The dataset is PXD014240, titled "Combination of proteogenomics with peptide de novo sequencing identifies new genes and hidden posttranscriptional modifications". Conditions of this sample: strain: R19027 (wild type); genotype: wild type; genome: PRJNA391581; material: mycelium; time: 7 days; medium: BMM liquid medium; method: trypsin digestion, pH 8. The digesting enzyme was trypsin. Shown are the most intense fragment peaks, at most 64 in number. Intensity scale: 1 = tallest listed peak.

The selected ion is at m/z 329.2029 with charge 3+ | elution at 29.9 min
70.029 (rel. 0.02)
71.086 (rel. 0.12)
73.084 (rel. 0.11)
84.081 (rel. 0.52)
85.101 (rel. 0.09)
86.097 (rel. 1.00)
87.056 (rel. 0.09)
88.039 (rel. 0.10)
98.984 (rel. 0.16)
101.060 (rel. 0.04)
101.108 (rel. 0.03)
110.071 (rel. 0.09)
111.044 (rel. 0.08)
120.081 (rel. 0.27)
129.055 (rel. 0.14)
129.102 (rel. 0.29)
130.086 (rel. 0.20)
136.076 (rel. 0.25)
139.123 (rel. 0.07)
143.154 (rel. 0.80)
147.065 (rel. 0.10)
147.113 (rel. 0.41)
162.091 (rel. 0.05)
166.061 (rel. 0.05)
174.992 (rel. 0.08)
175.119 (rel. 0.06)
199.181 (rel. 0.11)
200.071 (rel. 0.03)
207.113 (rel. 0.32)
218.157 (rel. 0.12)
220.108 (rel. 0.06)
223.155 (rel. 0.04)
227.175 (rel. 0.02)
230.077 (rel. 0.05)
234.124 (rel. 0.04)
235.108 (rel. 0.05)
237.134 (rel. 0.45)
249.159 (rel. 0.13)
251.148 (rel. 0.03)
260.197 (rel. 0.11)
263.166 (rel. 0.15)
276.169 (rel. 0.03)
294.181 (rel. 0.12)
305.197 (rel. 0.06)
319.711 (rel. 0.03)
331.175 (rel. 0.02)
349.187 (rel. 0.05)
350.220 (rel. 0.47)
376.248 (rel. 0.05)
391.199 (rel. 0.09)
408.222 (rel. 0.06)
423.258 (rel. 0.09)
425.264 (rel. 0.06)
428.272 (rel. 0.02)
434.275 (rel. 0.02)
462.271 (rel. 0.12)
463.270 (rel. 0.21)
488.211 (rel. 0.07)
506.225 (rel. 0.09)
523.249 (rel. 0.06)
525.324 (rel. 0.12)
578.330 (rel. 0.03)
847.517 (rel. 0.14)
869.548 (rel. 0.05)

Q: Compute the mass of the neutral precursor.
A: 984.587 Da, the result of (m/z minus 1.00728) times 3.

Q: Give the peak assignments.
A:
| m/z | ion |
|---|---|
| 175.119 | y(1) |
| 428.272 | y(3) |
| 525.324 | y(4) |
| 263.166 | y(4)(2+) |
| 319.711 | y(5)(2+) |
| 376.248 | y(6)(2+) |
| 235.108 | b(2) |
| 207.113 | a(2) |
| 86.097 | immonium L/I |
| 120.081 | immonium F |

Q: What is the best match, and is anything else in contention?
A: SFLLPPRR
Probability correct: 99%

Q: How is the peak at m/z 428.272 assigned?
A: For m/z 428.272, the assignment is y(3): the last 3 residues (PRR), charge 1+.

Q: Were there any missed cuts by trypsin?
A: 1, namely after R7.

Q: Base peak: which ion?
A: At m/z 86.097 the ion is immonium L/I, which denotes the immonium ion of leucine or isoleucine.